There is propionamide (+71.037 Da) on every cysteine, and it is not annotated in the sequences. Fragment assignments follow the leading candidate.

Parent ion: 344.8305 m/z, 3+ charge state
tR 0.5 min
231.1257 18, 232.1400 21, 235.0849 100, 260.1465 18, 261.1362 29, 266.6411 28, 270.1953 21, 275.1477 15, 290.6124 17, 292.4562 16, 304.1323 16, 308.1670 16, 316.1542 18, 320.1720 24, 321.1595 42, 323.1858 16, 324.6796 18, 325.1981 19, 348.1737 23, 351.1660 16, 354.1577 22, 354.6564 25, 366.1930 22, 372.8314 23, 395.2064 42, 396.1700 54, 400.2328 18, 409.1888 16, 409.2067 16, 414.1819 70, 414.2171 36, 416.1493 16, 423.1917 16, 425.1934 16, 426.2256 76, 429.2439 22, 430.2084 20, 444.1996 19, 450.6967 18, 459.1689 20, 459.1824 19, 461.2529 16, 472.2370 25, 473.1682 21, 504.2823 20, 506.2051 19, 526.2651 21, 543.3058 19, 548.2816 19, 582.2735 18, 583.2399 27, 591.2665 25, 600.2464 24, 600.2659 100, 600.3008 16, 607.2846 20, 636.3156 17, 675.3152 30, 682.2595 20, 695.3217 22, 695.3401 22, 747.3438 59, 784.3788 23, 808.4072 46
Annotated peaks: 426.2256 -> y3 | 600.2659 -> y4 | 747.3438 -> y5 | 409.1888 -> y3-NH3 | 583.2399 -> y4-NH3
Leading candidate: VGEFCHNR
ID confidence: 90%
Modifications: only the fixed ones; Molecular formula: C43H65N15O13S; Precursor mass error: +8.7 ppm; Matched intensity: 16%; Bonds covered: 3 of 7; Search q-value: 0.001

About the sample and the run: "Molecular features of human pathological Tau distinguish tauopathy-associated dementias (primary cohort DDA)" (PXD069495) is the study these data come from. Sample source (organism): Homo sapiens. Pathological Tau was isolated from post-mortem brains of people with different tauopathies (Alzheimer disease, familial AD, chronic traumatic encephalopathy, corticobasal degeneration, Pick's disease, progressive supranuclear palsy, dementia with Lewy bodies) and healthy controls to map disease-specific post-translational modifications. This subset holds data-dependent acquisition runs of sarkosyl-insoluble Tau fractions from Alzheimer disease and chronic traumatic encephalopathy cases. Digested with trypsin. The experiment used timsTOF Pro as its mass spectrometer.